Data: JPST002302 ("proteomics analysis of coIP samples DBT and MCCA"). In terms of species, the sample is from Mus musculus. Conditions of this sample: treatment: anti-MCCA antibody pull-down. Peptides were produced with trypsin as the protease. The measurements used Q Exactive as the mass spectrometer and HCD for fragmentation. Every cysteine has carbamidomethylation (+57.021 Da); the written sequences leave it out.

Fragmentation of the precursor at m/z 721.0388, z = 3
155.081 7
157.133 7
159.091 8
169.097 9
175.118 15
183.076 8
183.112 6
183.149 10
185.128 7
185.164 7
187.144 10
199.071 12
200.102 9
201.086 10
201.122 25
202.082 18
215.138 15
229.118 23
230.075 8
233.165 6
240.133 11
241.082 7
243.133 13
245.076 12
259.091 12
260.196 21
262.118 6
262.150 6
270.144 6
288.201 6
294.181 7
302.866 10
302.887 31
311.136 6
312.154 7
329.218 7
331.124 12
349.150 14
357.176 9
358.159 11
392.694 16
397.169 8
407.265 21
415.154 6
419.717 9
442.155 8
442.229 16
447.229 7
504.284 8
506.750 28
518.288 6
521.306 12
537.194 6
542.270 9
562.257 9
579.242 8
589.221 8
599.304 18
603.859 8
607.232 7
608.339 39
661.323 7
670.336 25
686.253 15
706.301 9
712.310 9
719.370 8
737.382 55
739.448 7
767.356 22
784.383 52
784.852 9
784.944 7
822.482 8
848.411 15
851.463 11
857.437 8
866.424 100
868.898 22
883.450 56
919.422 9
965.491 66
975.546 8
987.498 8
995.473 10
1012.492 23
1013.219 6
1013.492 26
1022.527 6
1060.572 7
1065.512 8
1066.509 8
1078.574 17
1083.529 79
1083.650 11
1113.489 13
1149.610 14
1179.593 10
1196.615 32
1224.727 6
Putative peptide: [Delta:H(2)C(2)]-KSDLEANVEALVEESNFLK (confidence 75%); alternatively something else (confidence 25%)
Neutral mass: 2160.095 Da
Fragment assignments: 157.133 int. AL-CO, 183.076 int. EA-H2O, 185.128 int. AL, 201.086 int. EA, 201.122 int. DL-CO, 202.082 int. SN, 215.138 int. LE-CO, 229.118 int. DL, 241.082 int. EE-H2O, 243.133 int. LE, 259.091 int. EE, 260.196 y2, 262.118 int. NF, 331.124 int. ESN, 349.150 int. SNF, 357.176 b3, 358.159 int. DLE, 392.694 b7^2, 407.265 y3, 442.229 b8^2, 504.284 y4-NH3, 506.750 b9^2, 521.306 y4, 542.270 b10^2, 599.304 b5, 608.339 y5, 670.336 b6, 719.370 y6-H2O, 737.382 y6, 767.356 b7-NH3, 784.383 b7, 848.411 y7-H2O, 866.424 y7, 883.450 b8, 965.491 y8, 995.473 b9-NH3, 1012.492 b9, 1013.492 b9 iso1, 1060.572 y9-H2O, 1065.512 b10-H2O, 1066.509 b10-NH3, 1078.574 y9, 1083.529 b10, 1149.610 y10, 1179.593 b11-NH3, 1196.615 b11